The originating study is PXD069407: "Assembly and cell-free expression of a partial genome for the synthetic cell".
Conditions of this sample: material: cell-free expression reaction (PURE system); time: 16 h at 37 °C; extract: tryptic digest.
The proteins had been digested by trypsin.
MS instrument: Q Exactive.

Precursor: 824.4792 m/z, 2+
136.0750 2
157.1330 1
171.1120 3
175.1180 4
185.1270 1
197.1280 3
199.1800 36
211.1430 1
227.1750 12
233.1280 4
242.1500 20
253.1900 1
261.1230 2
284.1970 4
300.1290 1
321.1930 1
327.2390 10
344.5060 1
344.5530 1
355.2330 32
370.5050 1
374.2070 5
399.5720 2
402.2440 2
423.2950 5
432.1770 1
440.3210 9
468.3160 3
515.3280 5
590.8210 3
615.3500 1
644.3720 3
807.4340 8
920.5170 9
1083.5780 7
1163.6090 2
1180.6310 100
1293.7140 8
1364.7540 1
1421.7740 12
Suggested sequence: IIGALPYLYEINLR (99%)
Elemental formula: C79H126N18O20 | Error: +2.6 ppm | Intensity explained: 94% | Cleavages seen: 11 of 13 | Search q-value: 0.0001 | Protein match: CDP-diacylglycerol--serine O-phosphatidyltransferase PssA (pssA, P23830) | Order taken from the database: N12-L13
Marked peaks:
Y immonium	136.0750
int AL-CO	157.1330
int IG	171.1120
y1	175.1180
int AL	185.1270
a2	199.1800
int LP	211.1430
b2	227.1750
int PY-CO	233.1280
int IGA	242.1500
int PY	261.1230
b3	284.1970
a4	327.2390
b4	355.2330
int LPY	374.2070
y3	402.2440
a5	440.3210
b5	468.3160
y4	515.3280
y9²⁺	590.8210
y5	644.3720
y6	807.4340
y7	920.5170
y8	1083.5780
y9-NH3	1163.6090
y9	1180.6310
y10	1293.7140
y11	1364.7540
y12	1421.7740